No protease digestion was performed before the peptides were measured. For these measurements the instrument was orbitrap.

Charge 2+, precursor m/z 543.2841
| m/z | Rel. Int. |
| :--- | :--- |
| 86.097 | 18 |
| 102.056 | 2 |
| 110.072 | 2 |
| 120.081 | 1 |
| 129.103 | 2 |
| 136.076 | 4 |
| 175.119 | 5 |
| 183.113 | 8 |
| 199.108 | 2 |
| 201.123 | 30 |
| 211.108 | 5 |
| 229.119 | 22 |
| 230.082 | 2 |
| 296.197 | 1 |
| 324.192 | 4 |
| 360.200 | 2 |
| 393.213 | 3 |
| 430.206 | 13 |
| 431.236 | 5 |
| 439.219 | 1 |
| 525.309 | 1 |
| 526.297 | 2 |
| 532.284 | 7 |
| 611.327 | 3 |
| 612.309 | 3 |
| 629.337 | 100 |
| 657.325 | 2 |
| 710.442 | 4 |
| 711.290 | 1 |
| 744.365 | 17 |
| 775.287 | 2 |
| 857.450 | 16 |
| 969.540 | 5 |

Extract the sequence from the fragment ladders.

Since the precursor at m/z 543.2841 has charge 2+, its neutral mass is 1084.554 Da.

The y ladder begins at 19.018 (water plus a proton) and is read from the C-terminus:
y1 175.119: +156.101 = R
y3 360.200: +185.081 = a gap, perhaps A + N, or G + Q
y4 431.236: +71.036 = A
y5 532.284: +101.048 = T
y6 629.337: +97.053 = P
y7 744.365: +115.028 = D
y8 857.450: +113.085 = L/I
End of the y ladder to MH+: 228.11 = a gap, perhaps D + L/I, or E + V, or M + P

Sequence with mass gaps: (228.11 Da)LDPTA(185.081 Da)R. Any L could be I.

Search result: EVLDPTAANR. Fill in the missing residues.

EV accounts for the 228.11 gap (calc. 228.111).
AN accounts for the 185.081 gap (calc. 185.080).
Peptide mass: 1084.551 Da (calculated).

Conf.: very high
Explained peaks: y1 (175.119); y3 (360.200); y4 (431.236); y5 (532.284); y6 (629.337); y7 (744.365); y8 (857.450); b2 (229.119); y6-H2O (611.327); y6-NH3 (612.309); b2-H2O (211.108); b3-H2O (324.192); b4-H2O (439.219); a1 (102.056); a2 (201.123); int(PT) (199.108); immonium L/I (86.097)